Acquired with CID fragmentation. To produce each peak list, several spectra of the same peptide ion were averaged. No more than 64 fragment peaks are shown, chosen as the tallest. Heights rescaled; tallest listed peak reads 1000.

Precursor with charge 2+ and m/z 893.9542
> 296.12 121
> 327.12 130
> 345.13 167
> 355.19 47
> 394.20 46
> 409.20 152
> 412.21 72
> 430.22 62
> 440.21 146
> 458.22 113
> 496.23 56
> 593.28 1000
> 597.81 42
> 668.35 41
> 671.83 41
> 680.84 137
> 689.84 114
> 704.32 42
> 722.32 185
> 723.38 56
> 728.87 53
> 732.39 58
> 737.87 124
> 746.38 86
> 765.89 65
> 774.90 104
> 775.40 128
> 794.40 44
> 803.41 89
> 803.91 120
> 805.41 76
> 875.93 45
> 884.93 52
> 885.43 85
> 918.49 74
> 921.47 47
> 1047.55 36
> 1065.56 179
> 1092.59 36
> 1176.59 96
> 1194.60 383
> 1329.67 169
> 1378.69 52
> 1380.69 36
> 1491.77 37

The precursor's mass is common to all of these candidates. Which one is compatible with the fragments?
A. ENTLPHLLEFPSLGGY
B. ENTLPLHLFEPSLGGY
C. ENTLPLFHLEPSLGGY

B (ENTLPLHLFEPSLGGY). Matched b and y ion counts: 18 for A, 20 for B and 18 for C.

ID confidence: 99%
Assigned peaks: y3 (296.12); b3-H2O (327.12); b3 (345.13); int PSLG (355.19); y4 (409.20); int PSLGG (412.21); a4 (430.22); b4-H2O (440.21); b4 (458.22); y5 (496.23); y6 (593.28); b10(2+) (597.81); b6 (668.35); b12-H2O(2+) (680.84); b12(2+) (689.84); y7-H2O (704.32); y7 (722.32); b13-NH3(2+) (737.87); b13(2+) (746.38); b14-H2O(2+) (765.89); b14(2+) (774.90); b14(2+) M+1 (775.40); b15-H2O(2+) (794.40); b15(2+) (803.41); b15(2+) M+1 (803.91); b7 (805.41); parent-H2O(2+) (884.93); parent-NH3(2+) (885.43); b8 (918.49); b9-H2O (1047.55); b9 (1065.56); b10-H2O (1176.59); b10 (1194.60); y12 (1329.67); b12 (1378.69); b13 (1491.77)